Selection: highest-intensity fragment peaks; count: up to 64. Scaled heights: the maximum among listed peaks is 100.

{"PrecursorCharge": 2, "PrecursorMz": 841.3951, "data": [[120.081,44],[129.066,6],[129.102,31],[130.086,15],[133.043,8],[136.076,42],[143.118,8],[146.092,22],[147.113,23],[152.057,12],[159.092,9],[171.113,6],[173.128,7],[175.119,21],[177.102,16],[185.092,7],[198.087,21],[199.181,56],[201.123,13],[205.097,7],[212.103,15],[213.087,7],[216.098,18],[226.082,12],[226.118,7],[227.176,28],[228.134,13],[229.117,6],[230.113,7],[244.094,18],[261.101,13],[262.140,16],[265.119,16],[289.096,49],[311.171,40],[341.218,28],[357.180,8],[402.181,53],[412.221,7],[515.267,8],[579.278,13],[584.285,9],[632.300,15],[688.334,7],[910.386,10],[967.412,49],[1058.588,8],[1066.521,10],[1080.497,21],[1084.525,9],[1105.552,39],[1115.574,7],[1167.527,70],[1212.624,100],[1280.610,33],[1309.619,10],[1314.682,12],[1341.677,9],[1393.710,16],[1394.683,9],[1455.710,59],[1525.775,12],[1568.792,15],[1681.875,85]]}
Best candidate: [Carbamidomethyl]-AC[Carbamidomethyl]LISLGYDVENDR (prob. 0.85)
Modifications: carbamidomethylation on the N-terminus and carbamidomethylation on C2 | Calculated mass: 1680.7777 Da | Mass error: -1.2 ppm | Explained intensity: 30% | Bond coverage: 9 of 13 | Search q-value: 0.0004 | From protein: Alpha-actinin-4 (Actn4, P57780) | Protein positions: 793-806 | Neutral mass: 1680.776 Da
Peak assignments:
129.066	b1
133.043	imm C(cam)
136.076	imm Y
175.119	y1
261.101	a2
289.096	b2
402.181	b3
515.267	b4
584.285	b5-H2O
632.300	y5
910.386	y7
967.412	y8
1080.497	y9
1167.527	y10
1280.610	y11

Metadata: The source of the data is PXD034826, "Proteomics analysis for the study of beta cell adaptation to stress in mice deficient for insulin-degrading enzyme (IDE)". The origin of the sample is Mus musculus. Sample details: strain: NOD; material: pancreatic islets. enzyme=trypsin. The instrument used was timsTOF. Where isotope peaks gave a fragment's charge, it was converted to its singly charged m/z.